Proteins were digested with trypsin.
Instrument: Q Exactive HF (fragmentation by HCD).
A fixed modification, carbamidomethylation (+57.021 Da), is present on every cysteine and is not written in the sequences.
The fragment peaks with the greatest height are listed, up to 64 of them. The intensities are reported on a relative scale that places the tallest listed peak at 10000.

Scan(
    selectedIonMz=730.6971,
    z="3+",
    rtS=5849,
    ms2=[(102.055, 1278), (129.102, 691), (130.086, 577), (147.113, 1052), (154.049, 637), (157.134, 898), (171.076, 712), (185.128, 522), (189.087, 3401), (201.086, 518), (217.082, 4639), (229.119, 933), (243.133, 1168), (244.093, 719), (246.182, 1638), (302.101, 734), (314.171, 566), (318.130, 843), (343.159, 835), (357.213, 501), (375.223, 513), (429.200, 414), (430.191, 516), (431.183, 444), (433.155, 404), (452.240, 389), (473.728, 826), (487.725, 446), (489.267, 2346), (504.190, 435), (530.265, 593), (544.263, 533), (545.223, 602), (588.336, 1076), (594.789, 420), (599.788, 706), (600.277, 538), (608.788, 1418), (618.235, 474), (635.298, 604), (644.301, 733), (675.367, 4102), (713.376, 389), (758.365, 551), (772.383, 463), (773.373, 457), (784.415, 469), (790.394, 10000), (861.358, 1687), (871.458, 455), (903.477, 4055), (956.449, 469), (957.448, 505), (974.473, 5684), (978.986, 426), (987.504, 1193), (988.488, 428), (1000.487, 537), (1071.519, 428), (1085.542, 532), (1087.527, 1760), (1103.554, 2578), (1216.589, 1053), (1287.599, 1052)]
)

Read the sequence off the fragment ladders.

Precursor m/z 730.6971, charge 3+, neutral mass 2189.069 Da.

y series, read from the C-terminus, starting from water plus a proton (19.018):
y1 147.113: +128.095 = K
y2 246.182: +99.069 = V
y3 375.223: +129.041 = E
y4 489.267: +114.044 = N
y5 588.336: +99.069 = V
y6 675.367: +87.031 = S
y7 790.394: +115.027 = D
y8 903.477: +113.083 = L/I
y10 1103.554: +200.077 = possibly A + E
Subtract the last y ion from the whole peptide (MH+): 1086.52 = a gap (residues unknown)

b series, read from the N-terminus, beginning at a proton (1.007):
b2 217.082: +216.075 = possibly D + T, or E + S
b3 318.130: +101.048 = T
b4 433.155: +115.025 = D
b5 504.190: +71.035 = A
b6 618.235: +114.045 = N
b8 861.358: +243.123 = possibly D + K, or R + S
b10 1087.527: +226.169 = a mass that would fit L/I + L/I
b12 1287.599: +200.072 = possibly A + E

Together the steps give [216.075 Da]TDAN[243.123 Da][226.169 Da][200.072 Da]LDSVNEVK, with each open stretch written as its mass. Leu and Ile weigh the same, so both are written L.

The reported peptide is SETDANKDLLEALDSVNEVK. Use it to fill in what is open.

SE weighs 216.075, for the gap of 216.075.
KD weighs 243.122, for the gap of 243.123.
LL weighs 226.168, for the gap of 226.169.
EA weighs 200.080, for the gap of 200.072.
Peptide mass: 2189.070 Da (calculated).

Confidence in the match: high, 99%
Interpreted peaks: 102.055 = imm(E), 129.102 = y1-H2O+, 130.086 = y1-NH3+, 147.113 = y1+, 157.134 = int. AL-CO, 185.128 = int. AL, 189.087 = a2+, 201.086 = int. EA, 217.082 = b2+, 229.119 = int. DL, 243.133 = int. LE, 244.093 = int. NE, 246.182 = y2+, 314.171 = int. LEA, 318.130 = b3+, 343.159 = int. VNE, 357.213 = y3-H2O+, 375.223 = y3+, 429.200 = int. EALD, 430.191 = int. SVNE, 431.183 = b8++, 433.155 = b4+, 452.240 = y8++, 487.725 = b9++, 489.267 = y4+, 504.190 = b5+, 544.263 = b10++, 588.336 = y5+, 599.788 = b11-H2O++, 600.277 = b11-NH3++, 608.788 = b11++, 618.235 = b6+, 635.298 = b12-H2O++, 644.301 = b12++, 675.367 = y6+, 758.365 = b14++, 772.383 = y7-H2O+, 773.373 = y7-NH3+, 790.394 = y7+, 861.358 = b8+, 903.477 = y8+, 978.986 = y18-NH3++, 987.504 = y18++, 1085.542 = y10-H2O+, 1087.527 = b10+, 1103.554 = y10+, 1287.599 = b12+